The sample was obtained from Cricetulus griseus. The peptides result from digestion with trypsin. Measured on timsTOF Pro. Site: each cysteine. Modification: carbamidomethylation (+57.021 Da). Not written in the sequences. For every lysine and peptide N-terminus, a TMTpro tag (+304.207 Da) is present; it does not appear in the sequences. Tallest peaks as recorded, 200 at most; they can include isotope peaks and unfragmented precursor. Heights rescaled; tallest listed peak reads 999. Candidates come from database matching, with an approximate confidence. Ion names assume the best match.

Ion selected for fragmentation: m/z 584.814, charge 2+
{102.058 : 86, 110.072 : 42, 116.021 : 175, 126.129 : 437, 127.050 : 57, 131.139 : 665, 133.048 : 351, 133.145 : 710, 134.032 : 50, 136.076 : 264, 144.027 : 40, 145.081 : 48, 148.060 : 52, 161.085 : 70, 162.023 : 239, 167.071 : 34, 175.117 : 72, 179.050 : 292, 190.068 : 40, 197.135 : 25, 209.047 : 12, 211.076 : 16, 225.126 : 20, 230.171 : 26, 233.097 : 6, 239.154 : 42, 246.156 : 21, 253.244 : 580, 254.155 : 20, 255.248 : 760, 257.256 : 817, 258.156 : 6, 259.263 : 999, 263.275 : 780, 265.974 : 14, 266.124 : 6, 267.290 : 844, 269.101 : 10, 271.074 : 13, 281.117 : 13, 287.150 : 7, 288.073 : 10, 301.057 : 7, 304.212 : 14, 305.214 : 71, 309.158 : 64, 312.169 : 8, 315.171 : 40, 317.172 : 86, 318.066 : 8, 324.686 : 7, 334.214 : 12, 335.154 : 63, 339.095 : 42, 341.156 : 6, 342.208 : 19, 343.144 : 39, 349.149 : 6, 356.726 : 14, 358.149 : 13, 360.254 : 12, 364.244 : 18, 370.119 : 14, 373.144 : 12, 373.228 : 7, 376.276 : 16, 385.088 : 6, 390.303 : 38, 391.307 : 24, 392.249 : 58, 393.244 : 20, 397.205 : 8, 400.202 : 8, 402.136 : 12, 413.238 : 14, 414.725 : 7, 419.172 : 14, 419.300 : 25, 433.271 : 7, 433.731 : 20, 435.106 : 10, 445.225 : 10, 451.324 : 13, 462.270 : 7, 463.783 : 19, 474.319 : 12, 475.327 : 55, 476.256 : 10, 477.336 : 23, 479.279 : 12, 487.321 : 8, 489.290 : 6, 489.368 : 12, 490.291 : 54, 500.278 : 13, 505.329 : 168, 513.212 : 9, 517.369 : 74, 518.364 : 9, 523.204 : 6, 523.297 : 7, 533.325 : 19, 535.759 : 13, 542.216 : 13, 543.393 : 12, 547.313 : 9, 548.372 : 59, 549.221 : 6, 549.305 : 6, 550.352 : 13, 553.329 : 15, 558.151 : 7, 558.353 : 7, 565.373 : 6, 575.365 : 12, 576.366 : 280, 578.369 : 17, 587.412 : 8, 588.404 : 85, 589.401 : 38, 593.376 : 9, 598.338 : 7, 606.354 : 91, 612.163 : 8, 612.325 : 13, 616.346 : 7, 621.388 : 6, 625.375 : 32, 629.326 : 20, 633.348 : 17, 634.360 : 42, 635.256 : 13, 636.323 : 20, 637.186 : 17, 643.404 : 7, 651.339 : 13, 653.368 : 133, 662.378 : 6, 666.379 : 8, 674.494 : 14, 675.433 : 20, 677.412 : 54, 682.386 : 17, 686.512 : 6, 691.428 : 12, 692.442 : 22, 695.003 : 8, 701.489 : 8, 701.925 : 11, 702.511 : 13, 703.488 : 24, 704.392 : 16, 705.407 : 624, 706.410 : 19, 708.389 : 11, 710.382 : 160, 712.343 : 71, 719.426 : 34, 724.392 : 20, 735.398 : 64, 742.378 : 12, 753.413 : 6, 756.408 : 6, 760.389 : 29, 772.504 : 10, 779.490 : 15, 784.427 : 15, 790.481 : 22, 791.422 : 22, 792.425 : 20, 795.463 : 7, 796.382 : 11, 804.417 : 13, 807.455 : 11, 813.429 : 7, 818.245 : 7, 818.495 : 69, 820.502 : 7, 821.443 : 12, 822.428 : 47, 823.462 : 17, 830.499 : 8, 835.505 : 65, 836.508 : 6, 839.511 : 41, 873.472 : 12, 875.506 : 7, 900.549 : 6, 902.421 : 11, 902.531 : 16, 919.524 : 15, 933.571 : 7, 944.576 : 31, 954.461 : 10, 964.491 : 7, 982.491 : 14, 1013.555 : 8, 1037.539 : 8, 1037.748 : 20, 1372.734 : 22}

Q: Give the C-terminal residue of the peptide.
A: It is cysteine (C).

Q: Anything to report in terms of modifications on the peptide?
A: The answer is no.

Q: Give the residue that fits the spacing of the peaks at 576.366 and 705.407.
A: The gap is 129.041, which matches glutamate (E), residue mass 129.043.

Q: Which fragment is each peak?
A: 179.050: y1 +C; 392.249: b1 +S; 505.329: b2 +L; 576.366: b3 +A; 705.407: b4 +E; 818.495: b5 +L; 919.524: b6 +T; 487.321: b2-H2O; 558.353: b3-H2O; 364.244: a1; 477.336: a2; 548.372: a3; 677.412: a4; 305.214: tag ion; 126.129: reporter; 131.139: reporter; 133.145: reporter; 706.410: b4 isotope

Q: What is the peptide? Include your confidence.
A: SLAELTAC
Estimated confidence: almost certain

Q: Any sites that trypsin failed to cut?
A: Count: 0.

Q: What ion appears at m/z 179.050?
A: For m/z 179.050, the assignment is y1: the last residue (C), charge 1+.

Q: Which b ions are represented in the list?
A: b1, b2, b3, b4, b5 and b6.

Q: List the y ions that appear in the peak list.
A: y1.